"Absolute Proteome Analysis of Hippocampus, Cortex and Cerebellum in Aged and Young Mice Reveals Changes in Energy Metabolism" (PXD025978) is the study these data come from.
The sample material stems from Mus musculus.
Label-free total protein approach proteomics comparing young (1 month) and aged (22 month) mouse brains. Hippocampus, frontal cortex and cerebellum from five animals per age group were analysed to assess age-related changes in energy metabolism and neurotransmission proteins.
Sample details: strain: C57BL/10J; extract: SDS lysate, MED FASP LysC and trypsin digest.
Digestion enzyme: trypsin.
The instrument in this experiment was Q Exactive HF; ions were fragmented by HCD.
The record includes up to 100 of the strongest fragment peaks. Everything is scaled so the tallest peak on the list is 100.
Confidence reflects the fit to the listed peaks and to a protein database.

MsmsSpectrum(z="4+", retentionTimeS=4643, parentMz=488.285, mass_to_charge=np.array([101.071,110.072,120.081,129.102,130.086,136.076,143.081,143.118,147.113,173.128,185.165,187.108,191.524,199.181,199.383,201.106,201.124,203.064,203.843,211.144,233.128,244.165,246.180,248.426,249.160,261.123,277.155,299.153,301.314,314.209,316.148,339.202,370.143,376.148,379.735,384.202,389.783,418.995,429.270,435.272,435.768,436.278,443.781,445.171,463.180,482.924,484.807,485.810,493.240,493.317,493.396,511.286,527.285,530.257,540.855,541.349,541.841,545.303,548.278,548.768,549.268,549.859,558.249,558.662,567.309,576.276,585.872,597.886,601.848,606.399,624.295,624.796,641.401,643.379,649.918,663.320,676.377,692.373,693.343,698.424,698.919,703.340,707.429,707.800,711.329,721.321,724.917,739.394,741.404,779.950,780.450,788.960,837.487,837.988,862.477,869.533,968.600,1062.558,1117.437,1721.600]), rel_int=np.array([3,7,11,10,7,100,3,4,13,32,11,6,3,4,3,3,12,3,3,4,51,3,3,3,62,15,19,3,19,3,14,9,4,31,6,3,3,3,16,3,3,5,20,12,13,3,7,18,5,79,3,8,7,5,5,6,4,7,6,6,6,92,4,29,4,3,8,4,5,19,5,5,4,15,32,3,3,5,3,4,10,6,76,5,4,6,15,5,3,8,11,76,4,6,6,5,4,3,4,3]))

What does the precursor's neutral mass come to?
Using (m/z − 1.00728) × 4, the mass is 1949.111 Da.

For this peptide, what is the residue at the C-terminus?
The residue is lysine (K).

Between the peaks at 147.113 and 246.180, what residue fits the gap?
A difference of 99.067 is observed; it matches valine (V), residue mass 99.068.

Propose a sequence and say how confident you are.
IYPYDSLIVTNRIRVK
Confidence: 0.99

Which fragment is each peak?
y1-H2O at 129.102 | y1-NH3 at 130.086 | immonium Y at 136.076 | y1 at 147.113 | internal SL-CO at 173.128 | internal SL at 201.124 | internal YP-CO at 233.128 | y2 at 246.180 | a2 at 249.160 | internal YP at 261.123 | b2 at 277.155 | internal SLI at 314.209 | internal DSL at 316.148 | internal PYD at 376.148 | y7-NH3++ at 435.272 | y7++ at 443.781 | internal PYDS at 463.180 | y8-NH3++ at 484.807 | y8++ at 493.317 | y9-H2O++ at 540.855 | y9-NH3++ at 541.349 | y9++ at 549.859 | y14+++ at 558.662 | y10-NH3++ at 597.886 | y10++ at 606.399 | y11-NH3++ at 641.401 | y11++ at 649.918 | y12-H2O++ at 698.424 | y12-NH3++ at 698.919 | y12++ at 707.429 | b6-H2O at 721.321 | y13-H2O++ at 779.950 | y13-NH3++ at 780.450 | y13++ at 788.960 | y14++ at 837.487 | y14++ isotope at 837.988 | y7-NH3 at 869.533 | y8-NH3 at 968.600